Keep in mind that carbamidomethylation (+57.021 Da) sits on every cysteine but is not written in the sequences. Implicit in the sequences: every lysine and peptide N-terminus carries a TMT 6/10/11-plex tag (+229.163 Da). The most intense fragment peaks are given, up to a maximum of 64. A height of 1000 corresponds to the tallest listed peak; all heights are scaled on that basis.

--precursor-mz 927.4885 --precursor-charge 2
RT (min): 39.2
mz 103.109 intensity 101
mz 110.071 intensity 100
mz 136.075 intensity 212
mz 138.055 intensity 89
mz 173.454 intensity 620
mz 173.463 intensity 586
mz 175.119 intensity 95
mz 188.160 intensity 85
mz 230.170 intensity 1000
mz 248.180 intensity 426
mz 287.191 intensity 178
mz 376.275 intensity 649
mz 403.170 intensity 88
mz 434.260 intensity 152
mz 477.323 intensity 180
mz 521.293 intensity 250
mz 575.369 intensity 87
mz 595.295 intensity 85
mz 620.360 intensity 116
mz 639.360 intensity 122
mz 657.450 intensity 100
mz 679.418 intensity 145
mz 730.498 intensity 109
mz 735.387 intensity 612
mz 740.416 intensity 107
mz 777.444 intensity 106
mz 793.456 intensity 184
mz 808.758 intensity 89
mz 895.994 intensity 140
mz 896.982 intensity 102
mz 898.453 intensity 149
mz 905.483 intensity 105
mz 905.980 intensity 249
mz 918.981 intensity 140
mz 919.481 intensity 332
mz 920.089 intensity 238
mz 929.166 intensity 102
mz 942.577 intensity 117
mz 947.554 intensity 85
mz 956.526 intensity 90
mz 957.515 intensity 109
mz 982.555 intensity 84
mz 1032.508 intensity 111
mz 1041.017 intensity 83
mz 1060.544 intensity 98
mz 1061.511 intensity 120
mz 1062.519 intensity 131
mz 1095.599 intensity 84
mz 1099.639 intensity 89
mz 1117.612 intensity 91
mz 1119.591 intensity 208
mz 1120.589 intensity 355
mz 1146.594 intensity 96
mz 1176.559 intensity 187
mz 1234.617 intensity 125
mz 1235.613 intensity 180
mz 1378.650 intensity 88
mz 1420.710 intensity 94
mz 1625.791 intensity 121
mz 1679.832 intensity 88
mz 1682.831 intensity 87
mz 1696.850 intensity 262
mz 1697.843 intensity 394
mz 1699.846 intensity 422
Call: GFSVDYYNTTTK
How sure: 99%
Could also be: n/a
PTMs: only the fixed ones; Calculated mass: 1852.9613 Da; Precursor mass error: +0.6 ppm; Explained intensity: 40%; Species: Homo sapiens; Residues whose order the peaks leave open: none
Ion assignments: 136.08 = imm Y | 230.17 = intact tag | 287.19 = b1 | 376.28 = y1 | 434.26 = b2 | 477.32 = y2 | 521.29 = b3 | 620.36 = b4 | 679.42 = y4 | 735.39 = b5 | 793.46 = y5 | 898.45 = b6 | 918.98 = prec-NH3^2 | 956.53 = y6 | 1061.51 = b7 | 1062.52 = b7 M+1 | 1119.59 = y7 | 1234.62 = y8 | 1235.61 = y8 M+1 | 1420.71 = y10

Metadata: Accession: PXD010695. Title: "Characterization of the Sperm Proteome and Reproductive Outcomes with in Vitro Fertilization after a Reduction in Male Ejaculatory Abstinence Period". The specimen is from Homo sapiens. Conditions of this sample: material: sperm from semen; clinical group: normal. Digestion of the proteins employed trypsin. Setup: Orbitrap Fusion, HCD.